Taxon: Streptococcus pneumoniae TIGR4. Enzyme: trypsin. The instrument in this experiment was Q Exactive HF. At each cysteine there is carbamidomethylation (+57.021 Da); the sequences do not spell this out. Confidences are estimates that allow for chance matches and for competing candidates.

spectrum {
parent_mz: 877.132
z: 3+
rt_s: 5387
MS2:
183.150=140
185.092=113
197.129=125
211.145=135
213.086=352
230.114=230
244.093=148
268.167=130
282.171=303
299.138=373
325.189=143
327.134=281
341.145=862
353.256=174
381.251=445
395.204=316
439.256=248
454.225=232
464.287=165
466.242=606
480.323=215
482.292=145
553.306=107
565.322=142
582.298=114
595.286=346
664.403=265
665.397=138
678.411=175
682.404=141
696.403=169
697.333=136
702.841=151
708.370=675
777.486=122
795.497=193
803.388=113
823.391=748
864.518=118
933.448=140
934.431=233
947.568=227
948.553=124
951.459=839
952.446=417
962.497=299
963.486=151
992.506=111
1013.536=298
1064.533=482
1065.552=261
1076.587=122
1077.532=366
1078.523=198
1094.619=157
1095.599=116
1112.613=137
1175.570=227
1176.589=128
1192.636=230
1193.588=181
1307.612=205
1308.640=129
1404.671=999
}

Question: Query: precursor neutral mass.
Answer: That works out to 2628.374 Da: (m/z − 1.00728) × 3.

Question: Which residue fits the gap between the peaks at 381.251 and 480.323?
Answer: A gap of 99.072 fits valine (V), residue mass 99.068.

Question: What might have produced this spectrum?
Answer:
#1 VPALVTTLSTELPDQLQDLEAGYR (almost certain)

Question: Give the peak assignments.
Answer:
| m/z | ion |
|---|---|
| 395.204 | y3 +GYR |
| 466.242 | y4 +A |
| 595.286 | y5 +E |
| 708.370 | y6 +L |
| 823.391 | y7 +D |
| 951.459 | y8 +Q |
| 1064.533 | y9 +L |
| 1307.612 | y11 +DQ |
| 1404.671 | y12 +P |
| 702.841 | y12^2 |
| 197.129 | b2 +VP |
| 268.167 | b3 +A |
| 381.251 | b4 +L |
| 480.323 | b5 +V |
| 682.404 | b7 +TT |
| 795.497 | b8 +L |
| 1112.613 | b11 +STE |
| 933.448 | y8-18 |
| 934.431 | y8-17 |
| 1175.570 | y10-17 |
| 664.403 | b7-18 |
| 777.486 | b8-18 |
| 864.518 | b9-18 |
| 1094.619 | b11-18 |
| 353.256 | a4 |
| 183.150 | int LP-28 |
| 185.092 | int PD-28 |
| 211.145 | int LP |
| 213.086 | int PD |
| 244.093 | int DQ |
| 341.145 | int PDQ |

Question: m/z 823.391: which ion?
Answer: m/z 823.391 represents y7, namely the last 7 residues (DLEAGYR), charge 1+.